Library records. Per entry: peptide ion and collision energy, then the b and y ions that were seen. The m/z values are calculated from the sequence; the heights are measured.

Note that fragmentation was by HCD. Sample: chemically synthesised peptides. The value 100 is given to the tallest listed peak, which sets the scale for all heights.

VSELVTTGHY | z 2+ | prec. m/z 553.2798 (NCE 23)
182.081 2 y1
187.108 28 b2
316.150 28 b3
319.140 3 y2
339.166 2 y6(2+)
376.162 11 y3
395.708 1 y7(2+)
429.234 44 b4
460.230 10 y8(2+)
462.743 4 b9(2+)
477.209 19 y4
503.746 6 y9(2+)
528.303 28 b5
578.257 100 y5
629.350 3 b6
677.325 79 y6
790.409 42 y7
919.452 41 y8
924.479 2 b9
1006.484 36 y9

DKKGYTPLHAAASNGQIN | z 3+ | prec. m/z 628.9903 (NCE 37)
133.061 100 y1
244.129 15 b2
246.145 36 y2
347.182 3 b6(2+)
372.224 7 b3
429.246 4 b4
520.780 11 b9(2+)
556.298 14 b10(2+)
591.817 21 b11(2+)
592.309 17 b5
627.336 22 b12(2+)
670.852 17 b13(2+)
693.357 10 b6
727.873 8 b14(2+)
756.384 17 b15(2+)
757.373 2 y15(2+)
820.413 10 b16(2+)
821.421 2 y16(2+)
885.468 2 y17(2+)
903.493 6 b8
1040.552 5 b9
1111.589 4 b10
1182.627 2 b11
1253.664 2 b12
1511.760 1 b15

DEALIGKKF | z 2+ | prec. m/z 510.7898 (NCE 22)
166.086 40 y1
245.077 77 b2
294.181 21 y2
316.114 100 b3
353.237 4 y6(2+)
388.755 60 y7(2+)
422.276 4 y3
428.250 14 b8(2+)
429.198 70 b4
453.276 60 y8(2+)
479.298 70 y4
542.282 24 b5
592.382 70 y5
599.304 3 b6
705.466 32 y6
727.398 3 b7
776.503 36 y7
855.493 19 b8

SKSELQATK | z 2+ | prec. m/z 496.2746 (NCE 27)
147.113 11 y1
216.134 35 b2
248.160 5 y2
303.166 3 b3
319.198 5 y3
432.209 2 b4
447.256 4 y4
452.759 11 y8(2+)
545.293 1 b5
560.340 8 y5
673.352 2 b6
689.383 9 y6
744.389 3 b7
776.415 100 y7
845.436 4 b8

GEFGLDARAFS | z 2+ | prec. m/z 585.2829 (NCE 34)
187.071 41 b2
334.140 8 b3
391.161 8 b4
480.257 6 y4
492.251 6 y9(2+)
551.294 63 y5
666.321 76 y6
779.405 30 y7
836.426 100 y8
846.410 5 b8
917.448 8 b9
983.495 39 y9

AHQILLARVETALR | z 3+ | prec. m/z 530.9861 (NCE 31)
175.119 4 y1
209.103 36 b2
337.162 9 b3
450.246 2 b4
458.272 2 y8(2+)
460.288 3 y4
514.814 5 y9(2+)
563.330 1 b5
571.356 14 y10(2+)
627.898 33 y11(2+)
688.399 1 y6
691.928 100 y12(2+)
760.457 1 y13(2+)

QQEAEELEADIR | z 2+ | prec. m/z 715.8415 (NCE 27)
175.119 11 y1
257.124 22 b2
288.203 100 y2
386.167 8 b3
403.230 15 y3
457.204 3 b4
474.267 34 y4
586.247 2 b5
587.783 2 y10(2+)
603.310 54 y5
651.812 2 y11(2+)
716.394 82 y6
845.436 66 y7
974.479 49 y8
1045.516 40 y9
1143.480 2 b10
1174.559 42 y10
1302.617 2 y11

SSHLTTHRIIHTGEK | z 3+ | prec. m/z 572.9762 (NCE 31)
147.113 21 y1
175.071 11 b2
312.130 39 b3
333.177 11 y3
425.214 11 b4
434.225 18 y4
517.281 7 b9(2+)
571.283 7 y5
596.333 11 y10(2+)
642.352 11 b11(2+)
646.857 86 y11(2+)
703.399 100 y12(2+)
771.929 39 y13(2+)
785.908 25 b14(2+)

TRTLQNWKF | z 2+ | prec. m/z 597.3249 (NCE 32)
166.086 20 y1
258.156 5 b2
294.181 29 y2
300.677 4 b5(2+)
357.698 2 b6(2+)
359.204 3 b3
450.738 2 b7(2+)
472.288 11 b4
480.261 5 y3
514.785 2 b8(2+)
600.346 37 b5
714.389 100 b6
900.469 83 b7
936.494 5 y7
1028.564 6 b8

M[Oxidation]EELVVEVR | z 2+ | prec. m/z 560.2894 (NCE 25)
175.119 11 y1
274.187 31 y2
277.085 67 b2
403.230 41 y3
406.128 68 b3
502.298 100 y4
519.212 43 b4
601.367 94 y5
618.280 24 b5
714.451 81 y6
717.349 9 b6
843.493 84 y7
846.391 5 b7
945.460 2 b8
972.536 15 y8

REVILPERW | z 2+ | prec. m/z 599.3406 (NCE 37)
205.097 13 y1
286.151 13 b2
361.198 35 y2
385.219 9 b3
497.296 35 b8(2+)
498.303 61 b4
587.294 30 y4
611.388 100 b5
700.378 22 y5
813.462 22 y6
837.483 57 b7
912.530 30 y7
1041.573 30 y8

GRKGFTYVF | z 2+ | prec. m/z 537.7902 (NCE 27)
166.086 23 y1
214.130 3 b2
265.155 23 y2
324.185 2 b6(2+)
342.225 2 b3
399.246 1 b4
405.716 35 b7(2+)
428.218 1 y3
455.251 100 b8(2+)
546.315 7 b5
647.362 16 b6
810.426 39 b7
909.494 17 b8

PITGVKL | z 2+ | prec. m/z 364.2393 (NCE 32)
132.102 18 y1
211.144 39 b2
260.197 100 y2
298.692 2 b6(2+)
312.192 13 b3
359.265 8 y3
369.213 45 b4
416.287 14 y4
468.282 7 b5
517.334 59 y5
596.377 2 b6
630.419 22 y6

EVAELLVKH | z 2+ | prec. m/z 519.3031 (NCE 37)
156.077 100 y1
229.118 20 b2
284.172 39 y2
300.155 9 b3
305.208 4 y5(2+)
369.729 2 y6(2+)
383.240 19 y3
405.248 5 y7(2+)
429.198 4 b4
496.324 15 y4
542.282 2 b5
609.408 13 y5
738.451 5 y6
809.488 12 y7